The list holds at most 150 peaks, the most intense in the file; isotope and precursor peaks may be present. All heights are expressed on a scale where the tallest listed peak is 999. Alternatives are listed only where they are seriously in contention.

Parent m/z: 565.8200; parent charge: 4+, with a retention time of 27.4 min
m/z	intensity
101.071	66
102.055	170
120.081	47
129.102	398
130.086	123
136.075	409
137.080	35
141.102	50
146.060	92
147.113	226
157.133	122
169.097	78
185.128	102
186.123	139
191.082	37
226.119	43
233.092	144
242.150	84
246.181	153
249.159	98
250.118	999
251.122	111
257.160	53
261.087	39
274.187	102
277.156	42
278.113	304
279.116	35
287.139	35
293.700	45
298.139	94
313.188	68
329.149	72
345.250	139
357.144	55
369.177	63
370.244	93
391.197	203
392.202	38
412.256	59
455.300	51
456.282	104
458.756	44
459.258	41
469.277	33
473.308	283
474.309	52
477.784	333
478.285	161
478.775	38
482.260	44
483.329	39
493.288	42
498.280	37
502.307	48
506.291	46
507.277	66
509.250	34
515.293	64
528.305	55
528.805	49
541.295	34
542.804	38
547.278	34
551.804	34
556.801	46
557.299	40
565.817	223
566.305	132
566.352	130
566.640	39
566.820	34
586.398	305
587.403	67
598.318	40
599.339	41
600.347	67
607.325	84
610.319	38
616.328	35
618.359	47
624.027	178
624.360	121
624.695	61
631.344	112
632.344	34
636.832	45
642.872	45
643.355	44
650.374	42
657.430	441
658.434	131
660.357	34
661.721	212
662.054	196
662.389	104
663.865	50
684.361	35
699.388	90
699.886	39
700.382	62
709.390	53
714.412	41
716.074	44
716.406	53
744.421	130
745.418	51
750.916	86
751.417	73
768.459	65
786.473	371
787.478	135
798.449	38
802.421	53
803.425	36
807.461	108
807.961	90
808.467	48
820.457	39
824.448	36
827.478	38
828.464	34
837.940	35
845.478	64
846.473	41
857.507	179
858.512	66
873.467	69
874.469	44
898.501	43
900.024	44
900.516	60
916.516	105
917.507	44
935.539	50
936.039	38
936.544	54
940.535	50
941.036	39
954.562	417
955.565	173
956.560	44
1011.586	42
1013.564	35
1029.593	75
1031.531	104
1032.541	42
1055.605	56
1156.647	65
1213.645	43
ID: NYLAGKLTDKTTPAEALQVVK (0.99)
PTMs: none
Molecular formula: C101H170N26O32
Calculated mass: 2259.2474 Da
Precursor error: +1.5 ppm
Share of listed intensity explained: 73%
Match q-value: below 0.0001
Taxon: Akkermansia muciniphila
Peaks accounted for: 101.071 (immonium Q) | 102.055 (immonium E) | 129.102 (y(1)-H2O) | 130.086 (y(1)-NH3) | 136.075 (immonium Y) | 137.080 (immonium Y M+1) | 141.102 (internal PA-CO) | 147.113 (y(1)) | 157.133 (internal LA-CO) | 169.097 (internal PA) | 185.128 (internal LA) | 186.123 (internal GK) | 242.150 (internal LQ) | 246.181 (y(2)) | 249.159 (internal YL-CO) | 250.118 (a(2)) | 251.122 (a(2) M+1) | 257.160 (internal AGK) | 261.087 (b(2)-NH3) | 277.156 (internal YL) | 278.113 (b(2)) | 279.116 (b(2) M+1) | 293.700 (y(5)++) | 298.139 (internal PAE) | 313.188 (internal ALQ) | 345.250 (y(3)) | 369.177 (internal PAEA) | 370.244 (internal LAGK) | 391.197 (b(3)) | 392.202 (b(3) M+1) | 412.256 (internal ALQV) | 455.300 (y(4)-H2O) | 456.282 (y(4)-NH3) | 469.277 (y(9)-NH3++) | 473.308 (y(4)) | 474.309 (y(4) M+1) | 477.784 (y(9)++) | 478.285 (y(9)++ M+1) | 482.260 (internal PAEAL) | 528.305 (y(10)++) | 528.805 (y(10)++ M+1) | 565.817 (p++++) | 586.398 (y(5)) | 587.403 (y(5) M+1) | 600.347 (y(17)+++) | 610.319 (internal PAEALQ) | 624.027 (y(18)+++) | 624.360 (y(18)+++ M+1) | 624.695 (y(18)+++ M+2) | 642.872 (y(12)++) | 657.430 (y(6)) | 658.434 (y(6) M+1) | 661.721 (y(19)+++) | 662.054 (y(19)+++ M+1) | 662.389 (y(19)+++ M+2) | 716.074 (y(20)+++) | 716.406 (y(20)+++ M+1) | 750.916 (y(14)++) | 751.417 (y(14)++ M+1) | 768.459 (y(7)-H2O) | 786.473 (y(7)) | 787.478 (y(7) M+1) | 798.449 (y(15)-H2O++) | 802.421 (b(15)++) | 807.461 (y(15)++) | 807.961 (y(15)++ M+1) | 808.467 (y(15)++ M+2) | 837.940 (b(16)++) | 857.507 (y(8)) | 858.512 (y(8) M+1) | 900.024 (y(17)++) | 935.539 (y(18)++) | 936.039 (y(18)++ M+1) | 936.544 (y(9)-H2O) | 954.562 (y(9)) | 955.565 (y(9) M+1) | 956.560 (y(9) M+2) | 1055.605 (y(10)) | 1156.647 (y(11))

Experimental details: Material from Akkermansia muciniphila ATCC BAA-835 was analysed. Recorded for this sample: strain: MucT (ATCC BAA-835); material: cells; medium: basal medium; treatment: vehicle control; time: 21 h. enzyme=trypsin. Instrument: Orbitrap Exploris 480; fragmentation: HCD.